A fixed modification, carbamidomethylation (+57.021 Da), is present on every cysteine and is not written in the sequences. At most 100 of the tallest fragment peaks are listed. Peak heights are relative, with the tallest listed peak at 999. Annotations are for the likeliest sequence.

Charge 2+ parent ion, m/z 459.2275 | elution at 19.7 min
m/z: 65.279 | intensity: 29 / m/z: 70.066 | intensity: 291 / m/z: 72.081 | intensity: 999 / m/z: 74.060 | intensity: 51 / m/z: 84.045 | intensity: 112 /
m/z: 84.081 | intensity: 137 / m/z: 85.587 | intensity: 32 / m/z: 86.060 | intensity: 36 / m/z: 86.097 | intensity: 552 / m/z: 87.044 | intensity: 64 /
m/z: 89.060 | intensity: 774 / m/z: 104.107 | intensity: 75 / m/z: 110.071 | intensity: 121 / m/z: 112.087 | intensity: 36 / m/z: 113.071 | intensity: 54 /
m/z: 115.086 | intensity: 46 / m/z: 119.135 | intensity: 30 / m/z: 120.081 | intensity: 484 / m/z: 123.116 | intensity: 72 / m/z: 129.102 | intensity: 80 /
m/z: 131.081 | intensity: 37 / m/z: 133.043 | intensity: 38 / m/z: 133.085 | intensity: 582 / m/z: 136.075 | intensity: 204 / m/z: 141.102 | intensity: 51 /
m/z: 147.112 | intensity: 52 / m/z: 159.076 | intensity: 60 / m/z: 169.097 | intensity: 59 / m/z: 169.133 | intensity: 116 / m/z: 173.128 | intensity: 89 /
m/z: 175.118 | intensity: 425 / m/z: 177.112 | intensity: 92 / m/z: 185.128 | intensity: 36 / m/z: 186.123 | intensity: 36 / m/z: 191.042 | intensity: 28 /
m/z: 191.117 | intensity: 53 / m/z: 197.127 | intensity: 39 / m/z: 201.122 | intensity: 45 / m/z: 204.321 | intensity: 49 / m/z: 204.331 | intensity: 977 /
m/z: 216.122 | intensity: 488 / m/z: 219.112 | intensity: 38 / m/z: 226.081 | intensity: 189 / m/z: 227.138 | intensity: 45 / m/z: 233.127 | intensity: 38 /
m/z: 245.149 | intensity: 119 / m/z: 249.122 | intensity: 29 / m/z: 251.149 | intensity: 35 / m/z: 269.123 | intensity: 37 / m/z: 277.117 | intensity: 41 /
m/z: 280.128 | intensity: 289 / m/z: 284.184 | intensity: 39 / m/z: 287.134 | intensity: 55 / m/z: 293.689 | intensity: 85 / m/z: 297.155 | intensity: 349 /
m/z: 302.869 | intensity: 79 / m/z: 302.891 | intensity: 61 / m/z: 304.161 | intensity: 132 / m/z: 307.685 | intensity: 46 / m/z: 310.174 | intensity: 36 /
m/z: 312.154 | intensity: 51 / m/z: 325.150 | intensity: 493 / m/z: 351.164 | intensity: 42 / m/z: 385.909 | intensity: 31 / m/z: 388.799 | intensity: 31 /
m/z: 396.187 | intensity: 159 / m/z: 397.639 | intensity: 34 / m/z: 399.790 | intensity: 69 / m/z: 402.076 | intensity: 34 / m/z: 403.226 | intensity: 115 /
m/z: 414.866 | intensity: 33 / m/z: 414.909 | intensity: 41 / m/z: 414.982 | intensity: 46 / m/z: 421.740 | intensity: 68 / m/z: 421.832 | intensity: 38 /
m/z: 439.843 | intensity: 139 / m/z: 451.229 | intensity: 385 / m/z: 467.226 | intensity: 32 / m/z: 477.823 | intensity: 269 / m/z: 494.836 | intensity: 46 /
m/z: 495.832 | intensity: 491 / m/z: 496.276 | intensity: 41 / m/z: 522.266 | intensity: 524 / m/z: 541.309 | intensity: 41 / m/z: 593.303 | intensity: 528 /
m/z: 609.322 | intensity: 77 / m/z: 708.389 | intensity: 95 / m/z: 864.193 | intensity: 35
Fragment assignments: {"y1 +R": 175.118, "y2 +E": 304.161, "y3 +F": 451.229, "y4 +A": 522.266, "y5 +A": 593.303, "y5 2+": 297.155, "b2 +[Gln->pyro-Glu]-QN": 226.081, "b3 +V": 325.150, "b4 +A": 396.187, "b5 +A": 467.226, "y2-NH3": 287.134, "a1": 84.045, "immonium V": 72.081, "immonium R-NH3": 112.087, "immonium F": 120.081}
Best hit: [Gln->pyro-Glu]-QNVAAFER
Certainty: 0.99
Next best: none
PTMs: cyclisation to pyroglutamate on the N-terminus; Monoisotopic mass: 916.4403 Da; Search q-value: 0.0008; Protein match: Coenzyme Q-binding protein COQ10 homolog B, mitochondrial (Coq10a, E9Q3H6); Residues: 228-235; Protein's organism: Mus musculus; Neutral mass: 916.440 Da; Stretches of unproven order: Q1-N2

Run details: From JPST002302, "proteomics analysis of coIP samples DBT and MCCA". The sample was sourced from Mus musculus. Experimental condition: treatment: anti-MCCA antibody pull-down. Digestion: trypsin. The fragmentation method was HCD, and the measurements were made on Q Exactive.